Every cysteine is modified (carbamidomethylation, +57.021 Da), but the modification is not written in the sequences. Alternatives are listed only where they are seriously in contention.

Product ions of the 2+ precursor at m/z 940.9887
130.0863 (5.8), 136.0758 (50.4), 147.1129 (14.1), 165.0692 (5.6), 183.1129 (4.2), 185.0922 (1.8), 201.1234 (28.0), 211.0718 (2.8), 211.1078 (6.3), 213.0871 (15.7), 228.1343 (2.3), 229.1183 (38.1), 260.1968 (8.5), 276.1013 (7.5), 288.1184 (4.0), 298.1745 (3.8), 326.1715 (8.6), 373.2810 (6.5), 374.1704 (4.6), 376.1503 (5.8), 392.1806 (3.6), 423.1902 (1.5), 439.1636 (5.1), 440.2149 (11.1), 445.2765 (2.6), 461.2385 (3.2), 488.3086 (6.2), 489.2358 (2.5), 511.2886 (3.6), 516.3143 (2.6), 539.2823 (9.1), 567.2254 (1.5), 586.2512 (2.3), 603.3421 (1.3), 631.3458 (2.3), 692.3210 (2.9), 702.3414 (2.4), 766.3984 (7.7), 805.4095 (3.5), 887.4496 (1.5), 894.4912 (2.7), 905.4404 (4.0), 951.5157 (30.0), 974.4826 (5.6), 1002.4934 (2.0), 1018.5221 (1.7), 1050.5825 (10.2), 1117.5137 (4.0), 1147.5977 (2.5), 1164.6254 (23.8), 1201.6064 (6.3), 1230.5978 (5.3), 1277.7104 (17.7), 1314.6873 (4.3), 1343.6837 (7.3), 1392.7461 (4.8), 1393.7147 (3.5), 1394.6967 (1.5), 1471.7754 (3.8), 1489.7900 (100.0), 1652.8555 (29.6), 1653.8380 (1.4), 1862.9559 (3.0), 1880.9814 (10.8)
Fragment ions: y1 at 147.1129; y2 at 260.1968; y3 at 373.2810; y4 at 488.3086; y6 at 766.3984; y7 at 894.4912; y8 at 951.5157; y9 at 1050.5825; y10 at 1164.6254; y11 at 1277.7104; y12 at 1392.7461; y13 at 1489.7900; y14 at 1652.8555; b2 at 229.1183; b3 at 392.1806; b4 at 489.2358; y1-NH3 at 130.0863; y10-NH3 at 1147.5977; y13-H2O at 1471.7754; b2-H2O at 211.1078; b3-H2O at 374.1704; b5-H2O at 586.2512; a2 at 201.1234; a4 at 461.2385; PD-CO internal at 185.0922; PD internal at 213.0871; IN internal at 228.1343; PDI internal at 326.1715; YPD internal at 376.1503; PDIN internal at 440.2149; PDINV internal at 539.2823; immonium Y at 136.0758
Candidate peptides:
* EVYPDINVGKYDDLLK: confident
Modifications: none; Share of listed intensity explained: 80%; Backbone bonds with an ion: 13 of 15; Precursor neutral mass: 1879.963 Da

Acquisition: The sample originates from Nitrososphaera viennensis EN76. The digest was prepared with trypsin. Source instrument: Q Exactive Plus. Peaks come from MaxQuant's processed lists, in which most multiply charged fragments are given as 1+.